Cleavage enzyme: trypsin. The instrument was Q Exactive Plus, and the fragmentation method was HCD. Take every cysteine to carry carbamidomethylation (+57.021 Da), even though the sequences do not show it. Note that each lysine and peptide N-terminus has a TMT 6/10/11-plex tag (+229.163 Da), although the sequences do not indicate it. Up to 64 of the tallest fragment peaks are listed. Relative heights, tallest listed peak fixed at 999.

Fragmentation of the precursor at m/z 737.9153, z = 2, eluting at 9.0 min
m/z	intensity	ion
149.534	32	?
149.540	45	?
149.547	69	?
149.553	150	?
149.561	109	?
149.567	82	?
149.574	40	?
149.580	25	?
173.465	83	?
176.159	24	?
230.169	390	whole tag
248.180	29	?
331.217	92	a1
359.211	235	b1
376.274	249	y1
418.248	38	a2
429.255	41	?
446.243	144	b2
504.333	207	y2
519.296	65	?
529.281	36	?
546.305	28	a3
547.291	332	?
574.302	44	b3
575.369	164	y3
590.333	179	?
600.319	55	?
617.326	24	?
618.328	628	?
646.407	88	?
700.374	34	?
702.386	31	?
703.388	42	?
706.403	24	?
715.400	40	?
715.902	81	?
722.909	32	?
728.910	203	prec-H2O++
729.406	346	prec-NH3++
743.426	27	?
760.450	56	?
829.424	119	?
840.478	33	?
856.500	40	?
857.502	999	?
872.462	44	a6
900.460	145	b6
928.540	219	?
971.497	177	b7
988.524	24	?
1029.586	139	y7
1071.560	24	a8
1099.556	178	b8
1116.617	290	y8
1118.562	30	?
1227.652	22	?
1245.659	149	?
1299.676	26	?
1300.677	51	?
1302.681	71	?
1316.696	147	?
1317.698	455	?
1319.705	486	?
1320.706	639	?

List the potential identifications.
ESQQTPAQK 98%

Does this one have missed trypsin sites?
Missed cleavages: none.